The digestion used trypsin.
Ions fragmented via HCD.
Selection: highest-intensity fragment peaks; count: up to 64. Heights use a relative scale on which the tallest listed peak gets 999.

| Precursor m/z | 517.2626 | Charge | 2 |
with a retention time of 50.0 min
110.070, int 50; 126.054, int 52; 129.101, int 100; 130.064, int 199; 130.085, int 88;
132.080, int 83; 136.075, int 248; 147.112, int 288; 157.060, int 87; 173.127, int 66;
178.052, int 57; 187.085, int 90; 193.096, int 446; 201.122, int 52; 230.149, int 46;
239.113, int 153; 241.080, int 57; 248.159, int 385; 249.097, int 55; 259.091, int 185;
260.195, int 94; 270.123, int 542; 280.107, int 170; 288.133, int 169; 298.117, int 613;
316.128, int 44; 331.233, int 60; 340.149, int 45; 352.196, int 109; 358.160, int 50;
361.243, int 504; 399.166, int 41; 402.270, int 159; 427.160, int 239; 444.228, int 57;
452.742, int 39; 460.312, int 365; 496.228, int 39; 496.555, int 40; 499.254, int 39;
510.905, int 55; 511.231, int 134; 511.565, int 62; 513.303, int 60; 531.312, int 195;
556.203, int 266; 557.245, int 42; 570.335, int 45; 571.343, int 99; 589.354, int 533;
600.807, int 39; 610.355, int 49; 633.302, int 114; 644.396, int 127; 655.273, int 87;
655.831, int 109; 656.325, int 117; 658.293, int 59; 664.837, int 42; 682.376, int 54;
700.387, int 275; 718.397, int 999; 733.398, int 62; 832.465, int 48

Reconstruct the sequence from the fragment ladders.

At charge 2+, a precursor m/z of 517.2626 gives a neutral mass of 1032.511 Da.

We read the y series from the C-terminus, starting from water plus a proton (19.018):
y1 147.112: +128.094 = K
y2 248.159: +101.047 = T
y3 361.243: +113.084 = L/I
y4 460.312: +99.069 = V
y5 589.354: +129.042 = E
y6 718.397: +129.043 = E
Interval from the last y ion to the full peptide (MH+): 315.12 = a gap, perhaps E + W

These steps get as far as [gap 315.12]EEVLTK, leaving the gaps open. L stands for leucine or isoleucine, which have the same mass.

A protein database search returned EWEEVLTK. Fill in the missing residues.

315.12: EW, 315.122 by calculation
The whole peptide comes to 1032.513 Da, against 1032.511 measured.

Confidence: confident
Peak annotations: 718.40: y6, 298.12: b2-H2O, 589.35: y5, 361.24: y3, 248.16: y2, 460.31: y4, 147.11: y1, 700.39: y6-H2O, 556.20: b4-H2O, 427.16: b3-H2O, 259.09: int EE, 288.13: a2, 129.10: y1-H2O, 571.34: y5-H2O, 130.09: y1-NH3, 655.27: b5-H2O, 241.08: int EE-H2O, 444.23: y7-NH3++, 358.16: int EEV, 230.15: y2-H2O, 340.15: int EEV-H2O, 316.13: b2, 452.74: y7++